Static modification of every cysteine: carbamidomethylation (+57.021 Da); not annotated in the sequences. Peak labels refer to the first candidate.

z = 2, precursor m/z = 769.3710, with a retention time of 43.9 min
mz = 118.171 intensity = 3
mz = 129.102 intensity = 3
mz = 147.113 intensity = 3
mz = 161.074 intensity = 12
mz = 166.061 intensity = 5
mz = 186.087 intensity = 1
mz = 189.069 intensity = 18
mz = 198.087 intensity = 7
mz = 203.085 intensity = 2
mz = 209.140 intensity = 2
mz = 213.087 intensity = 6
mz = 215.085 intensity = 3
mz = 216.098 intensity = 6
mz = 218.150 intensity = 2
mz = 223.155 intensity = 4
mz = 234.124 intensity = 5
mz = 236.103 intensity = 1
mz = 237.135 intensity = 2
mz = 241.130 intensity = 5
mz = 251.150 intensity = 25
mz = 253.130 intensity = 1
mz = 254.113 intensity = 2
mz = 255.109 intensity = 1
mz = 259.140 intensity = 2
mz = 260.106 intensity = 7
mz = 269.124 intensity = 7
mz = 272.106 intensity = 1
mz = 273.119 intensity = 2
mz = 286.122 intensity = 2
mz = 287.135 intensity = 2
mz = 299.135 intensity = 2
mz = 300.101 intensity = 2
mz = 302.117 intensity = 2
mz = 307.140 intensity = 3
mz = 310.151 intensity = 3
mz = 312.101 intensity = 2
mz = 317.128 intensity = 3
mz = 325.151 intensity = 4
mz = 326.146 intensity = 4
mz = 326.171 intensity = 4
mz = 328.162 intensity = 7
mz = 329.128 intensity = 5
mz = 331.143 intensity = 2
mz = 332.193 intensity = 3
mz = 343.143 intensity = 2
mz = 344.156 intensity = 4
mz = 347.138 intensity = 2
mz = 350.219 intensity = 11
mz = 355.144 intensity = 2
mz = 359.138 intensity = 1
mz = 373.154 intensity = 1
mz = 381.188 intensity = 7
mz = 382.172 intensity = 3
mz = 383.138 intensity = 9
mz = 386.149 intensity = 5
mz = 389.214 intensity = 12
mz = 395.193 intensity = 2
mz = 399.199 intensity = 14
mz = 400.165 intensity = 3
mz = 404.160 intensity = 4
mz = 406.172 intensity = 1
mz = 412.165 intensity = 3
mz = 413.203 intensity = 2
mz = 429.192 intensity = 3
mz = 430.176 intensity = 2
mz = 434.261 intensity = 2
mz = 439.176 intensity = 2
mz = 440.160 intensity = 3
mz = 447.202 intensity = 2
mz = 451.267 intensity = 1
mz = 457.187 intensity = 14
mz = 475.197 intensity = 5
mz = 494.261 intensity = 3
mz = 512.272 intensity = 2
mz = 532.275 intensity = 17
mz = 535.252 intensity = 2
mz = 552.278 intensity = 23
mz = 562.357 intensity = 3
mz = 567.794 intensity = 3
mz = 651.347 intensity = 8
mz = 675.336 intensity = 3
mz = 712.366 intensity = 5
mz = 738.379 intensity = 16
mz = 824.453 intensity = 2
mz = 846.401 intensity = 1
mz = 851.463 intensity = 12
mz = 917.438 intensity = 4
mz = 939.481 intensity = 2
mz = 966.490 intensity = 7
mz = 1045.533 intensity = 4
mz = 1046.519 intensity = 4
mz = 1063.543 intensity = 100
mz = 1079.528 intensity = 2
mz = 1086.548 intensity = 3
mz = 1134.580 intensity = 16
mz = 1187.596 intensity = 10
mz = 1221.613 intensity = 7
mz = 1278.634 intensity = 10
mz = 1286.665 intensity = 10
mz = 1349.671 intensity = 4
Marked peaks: 147.113 (y1+ +K), 218.150 (y2+ +A), 332.193 (y3+ +N), 389.214 (y4+ +G), 552.278 (y5+ +Y), 651.347 (y6+ +V), 738.379 (y7+ +S), 851.463 (y8+ +L), 966.490 (y9+ +D), 1063.543 (y10+ +P), 532.275 (y10++), 1134.580 (y11+ +A), 567.794 (y11++), 1221.613 (y12+ +S), 1278.634 (y13+ +G), 1349.671 (y14+ +A), 675.336 (y14++), 189.069 (b2+ +GM), 260.106 (b3+ +A), 317.128 (b4+ +G), 404.160 (b5+ +S), 475.197 (b6+ +A), 129.102 (y1-H2O+), 535.252 (y5-NH3+), 1045.533 (y10-H2O+), 1046.519 (y10-NH3+), 386.149 (b5-H2O+), 457.187 (b6-H2O+), 161.074 (a2+), 447.202 (a6+), 186.087 (NA internal), 198.087 (AGS-H2O internal), 203.085 (MA internal), 213.087 (PD internal), 216.098 (AGS internal), 287.135 (AGSA internal), 326.171 (PDL internal), 347.138 (MAGS internal), 406.172 (YGNA internal), 413.203 (PDLS internal), 512.272 (PDLSV internal)
Sequence: GMAGSAPDLSVYGNAK - confident
PTMs: none | Chemical formula: C65H104N18O23S | Calculated monoisotopic mass: 1536.7242 Da | Matched intensity: 62% | Bond coverage: 14 of 15 | Protein match: Cytochrome c oxidase subunit III (ccoP, A0AA86DZ22) | Organism: Sulfurospirillum multivorans | Neutral mass: 1536.727 Da | Order not fixed by the main ion series: G1-M2
Further peaks fit a co-eluting peptide: LHVTFDFDKSTVK, charge 2, m/z 768.91; its peaks: 251.150 (b2+), 350.219 (b3+), 434.261 (y4+), 451.267 (b4+), 562.357 (y5+), 824.453 (y7+), 939.481 (y8+), 1086.548 (y9+), 1187.596 (y10+), 1286.665 (y11+)

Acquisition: The study's record names Sulfurospirillum multivorans and Sulfurospirillum cavolei NBRC 109482. Experimental condition: material: cells; extract: crude extract, short SDS gel cleanup. The protein sample was treated with trypsin for digestion. Spectra from Orbitrap Fusion, fragmentation method HCD.